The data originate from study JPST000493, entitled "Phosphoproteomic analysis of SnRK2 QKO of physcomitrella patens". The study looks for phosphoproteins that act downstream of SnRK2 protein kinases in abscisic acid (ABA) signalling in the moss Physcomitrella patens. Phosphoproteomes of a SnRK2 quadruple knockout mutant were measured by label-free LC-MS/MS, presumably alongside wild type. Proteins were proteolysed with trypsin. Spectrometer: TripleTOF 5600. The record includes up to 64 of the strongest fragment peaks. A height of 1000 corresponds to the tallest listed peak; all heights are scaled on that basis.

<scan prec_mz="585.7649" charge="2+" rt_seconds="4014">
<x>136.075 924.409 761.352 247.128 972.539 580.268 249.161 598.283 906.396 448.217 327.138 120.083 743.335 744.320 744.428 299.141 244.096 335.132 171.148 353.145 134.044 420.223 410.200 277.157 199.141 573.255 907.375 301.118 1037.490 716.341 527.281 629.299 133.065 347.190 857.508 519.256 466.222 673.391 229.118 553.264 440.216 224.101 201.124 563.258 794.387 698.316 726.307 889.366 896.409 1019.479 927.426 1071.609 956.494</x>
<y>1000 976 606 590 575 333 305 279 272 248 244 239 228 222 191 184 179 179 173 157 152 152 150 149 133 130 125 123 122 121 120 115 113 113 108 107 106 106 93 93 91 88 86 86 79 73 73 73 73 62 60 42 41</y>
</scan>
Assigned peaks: 136.08 -> imm(Y), 924.41 -> b8, 761.35 -> b7, 247.13 -> y2, 580.27 -> b6-H2O, 249.16 -> internal-LY-CO, 598.28 -> b6, 906.40 -> b8-H2O, 743.34 -> b7-H2O, 744.32 -> b7-NH3, 244.10 -> b2, 134.04 -> y1, 410.20 -> y3, 277.16 -> internal-LY, 573.26 -> y4, 907.38 -> b8-NH3, 301.12 -> b3, 1037.49 -> b9, 229.12 -> y2-H2O, 440.22 -> internal-LYY, 201.12 -> internal-SL, 896.41 -> a8, 1019.48 -> b9-H2O
Rank 1: DQGPSLYYLD
Conf.: 90%
Monoisotopic mass: 1169.5241 Da; Error: -7.5 ppm; Bonds covered: 6 of 9; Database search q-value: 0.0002; Measured neutral mass: 1169.515 Da; Cleavage: one end was not made by the enzyme